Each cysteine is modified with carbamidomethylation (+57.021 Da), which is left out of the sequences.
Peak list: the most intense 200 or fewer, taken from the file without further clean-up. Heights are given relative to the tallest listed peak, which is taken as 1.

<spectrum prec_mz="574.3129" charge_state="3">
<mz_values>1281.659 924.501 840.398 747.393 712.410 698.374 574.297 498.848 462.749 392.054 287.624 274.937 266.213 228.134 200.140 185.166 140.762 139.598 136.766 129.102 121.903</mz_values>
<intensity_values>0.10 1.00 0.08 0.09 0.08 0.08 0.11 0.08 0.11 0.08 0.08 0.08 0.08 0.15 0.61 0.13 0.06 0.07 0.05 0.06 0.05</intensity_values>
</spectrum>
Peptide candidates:
#1 NIVLEDLPDFYVKR (90%)
Calculated monoisotopic mass: 1719.9196 Da
Mass error: -1.6 ppm
Bond coverage: 4 of 13
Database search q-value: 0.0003
Species: Trichoplusia ni
Observed mass: 1719.917 Da
Matched peaks:
* 712.410 = y5
* 924.501 = y7
* 462.749 = y7^2
* 1281.659 = y10
* 747.393 = y12^2
* 228.134 = b2
* 200.140 = a2

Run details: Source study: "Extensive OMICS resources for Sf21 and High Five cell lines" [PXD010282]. Organisms in this study: Spodoptera frugiperda and Trichoplusia ni. Sample conditions: strain: High Five; material: cells; extract: tryptic peptides, high pH reversed-phase prefractionated; method: MaxQuant Andromeda peak list, HCD FTMS. Digestion of the proteins employed trypsin. Fragments with a clear isotope pattern were recalculated as singly charged ions.